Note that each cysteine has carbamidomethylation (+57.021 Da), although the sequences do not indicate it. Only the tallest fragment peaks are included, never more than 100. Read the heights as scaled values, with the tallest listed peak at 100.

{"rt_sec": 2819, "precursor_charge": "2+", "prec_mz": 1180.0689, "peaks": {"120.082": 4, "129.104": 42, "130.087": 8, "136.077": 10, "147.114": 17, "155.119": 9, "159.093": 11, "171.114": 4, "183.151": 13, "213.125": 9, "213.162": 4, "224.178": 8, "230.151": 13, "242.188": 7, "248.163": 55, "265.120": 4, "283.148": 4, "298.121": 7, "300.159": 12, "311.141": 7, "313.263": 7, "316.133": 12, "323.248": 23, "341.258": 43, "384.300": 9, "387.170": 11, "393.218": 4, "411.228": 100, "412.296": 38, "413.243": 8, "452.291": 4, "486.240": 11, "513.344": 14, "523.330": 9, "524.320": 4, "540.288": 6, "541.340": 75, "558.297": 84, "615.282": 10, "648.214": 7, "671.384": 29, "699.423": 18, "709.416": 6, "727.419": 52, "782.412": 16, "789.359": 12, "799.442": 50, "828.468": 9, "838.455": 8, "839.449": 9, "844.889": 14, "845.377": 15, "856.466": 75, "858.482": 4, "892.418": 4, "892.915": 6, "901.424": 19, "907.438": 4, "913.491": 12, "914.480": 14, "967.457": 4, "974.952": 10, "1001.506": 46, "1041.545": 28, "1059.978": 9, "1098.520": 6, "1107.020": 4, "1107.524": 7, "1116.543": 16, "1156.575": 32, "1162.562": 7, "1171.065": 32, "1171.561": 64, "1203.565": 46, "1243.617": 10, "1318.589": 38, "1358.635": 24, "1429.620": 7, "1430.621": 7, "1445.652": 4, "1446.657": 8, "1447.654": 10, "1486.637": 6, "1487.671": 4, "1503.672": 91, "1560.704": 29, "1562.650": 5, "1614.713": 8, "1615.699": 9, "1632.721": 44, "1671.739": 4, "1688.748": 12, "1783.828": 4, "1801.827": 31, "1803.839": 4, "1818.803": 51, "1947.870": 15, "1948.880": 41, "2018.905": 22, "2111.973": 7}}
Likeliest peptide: KLVAEWEGQDSDSDQLFYTK [0.99]
Mods: none; Monoisotopic mass: 2358.1016 Da; Explained intensity: 89%; Cleavages seen: 18 of 19; Protein match: Procollagen-lysine,2-oxoglutarate 5-dioxygenase 1 (PLOD1, Q02809); Residues: 166-185; Protein's organism: Homo sapiens; Order not shown by the fragments: K1-L2
Fragment matches:
m/z 120.082: imm(F)
m/z 129.104: y1-H2O
m/z 130.087: y1-NH3
m/z 136.077: imm(Y)
m/z 147.114: y1
m/z 159.093: imm(W)
m/z 171.114: int(VA)
m/z 213.162: int(LV)
m/z 224.178: b2-H2O
m/z 230.151: y2-H2O
m/z 242.188: b2
m/z 248.163: y2
m/z 265.120: int(YT)
m/z 283.148: int(FY-CO)
m/z 298.121: int(EW-H2O)
m/z 300.159: int(VAE)
m/z 311.141: int(FY)
m/z 313.263: a3
m/z 316.133: int(EW)
m/z 323.248: b3-H2O
m/z 341.258: b3
m/z 384.300: a4
m/z 387.170: int(AEW)
m/z 393.218: y3-H2O
m/z 411.228: y3
m/z 412.296: b4
m/z 413.243: int(LVAE)
m/z 486.240: int(VAEW)
m/z 513.344: a5
m/z 523.330: b5-H2O
m/z 540.288: y4-H2O
m/z 541.340: b5
m/z 558.297: y4
m/z 671.384: y5
m/z 699.423: a6
m/z 709.416: b6-H2O
m/z 727.419: b6
m/z 782.412: y6-NH3
m/z 799.442: y6
m/z 828.468: a7
m/z 838.455: b7-H2O
m/z 844.889: b15 2+
m/z 856.466: b7
m/z 892.418: b16-H2O 2+
m/z 892.915: b16-NH3 2+
m/z 901.424: b16 2+
m/z 913.491: b8
m/z 914.480: y7
m/z 974.952: b17 2+
m/z 1001.506: y8
m/z 1041.545: b9
m/z 1098.520: y9-H2O
m/z 1107.020: b19 2+
m/z 1107.524: b19 2+ isotope
m/z 1116.543: y9
m/z 1156.575: b10
m/z 1171.065: precursor-H2O 2+
m/z 1171.561: precursor-NH3 2+
m/z 1203.565: y10
m/z 1243.617: b11
m/z 1318.589: y11
m/z 1358.635: b12
m/z 1429.620: y12-NH3
m/z 1430.621: y12-NH3 isotope
m/z 1446.657: y12
m/z 1447.654: y12 isotope
m/z 1486.637: y13-NH3
m/z 1503.672: y13
m/z 1560.704: b14
m/z 1614.713: y14-H2O
m/z 1615.699: y14-NH3
m/z 1632.721: y14
m/z 1671.739: b15-NH3
m/z 1688.748: b15
m/z 1783.828: b16-H2O
m/z 1801.827: b16
m/z 1818.803: y15
m/z 2111.973: b18

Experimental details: Derived from Homo sapiens. MS/MS fragmentation: HCD.